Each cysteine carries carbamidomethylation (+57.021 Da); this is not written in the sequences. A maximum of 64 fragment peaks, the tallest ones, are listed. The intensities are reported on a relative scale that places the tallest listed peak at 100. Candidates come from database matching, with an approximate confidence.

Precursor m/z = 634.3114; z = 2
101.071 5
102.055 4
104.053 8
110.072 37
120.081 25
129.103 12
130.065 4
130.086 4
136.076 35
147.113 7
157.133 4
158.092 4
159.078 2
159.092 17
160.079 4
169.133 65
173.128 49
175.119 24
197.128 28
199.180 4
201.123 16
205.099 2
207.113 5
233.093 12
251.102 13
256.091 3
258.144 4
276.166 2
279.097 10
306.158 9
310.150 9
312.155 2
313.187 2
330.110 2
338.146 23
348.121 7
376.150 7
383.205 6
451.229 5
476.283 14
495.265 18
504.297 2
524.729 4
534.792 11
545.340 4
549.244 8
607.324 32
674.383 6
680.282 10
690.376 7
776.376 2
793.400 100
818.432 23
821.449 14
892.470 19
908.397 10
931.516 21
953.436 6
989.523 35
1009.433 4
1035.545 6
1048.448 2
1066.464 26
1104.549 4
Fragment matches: y1 175.119; y2 276.166; y4 476.283; y5 607.324; y6 793.400; y7 892.470; y8 989.523; y8++ 495.265; y9 1104.549; b2 279.097; b3 376.150; y1-NH3 158.092; y6-NH3 776.376; a2 251.102; DPV internal 312.155; PVW internal 383.205; immonium M 104.053; immonium Y 136.076; immonium W 159.092
Possible sequences:
1. YDPVWMTVTR	99%
Elemental formula: C58H86N14O16S; Explained intensity: 40%; Backbone bonds with an ion: 8 of 9; From protein: DNA repair protein complementing XP-C cells (XPC, Q01831); Location: 585-594; Neutral mass: 1266.608 Da; Residues the ladder does not order: T7-V8
Further peaks fit a co-eluting peptide: SLGTDLMNEMR, 2+, precursor 633.80. Ions: b2 201.123; b3 258.144; y2 306.158; y4 549.244; y5 680.282; y7 908.397; y9 1066.464

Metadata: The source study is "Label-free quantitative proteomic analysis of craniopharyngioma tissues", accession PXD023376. Sample: Homo sapiens. The sample: material: tumor tissue; clinical group: adamantinomatous craniopharyngioma. Proteins were cut into peptides with trypsin. Acquired on Q Exactive Plus with HCD.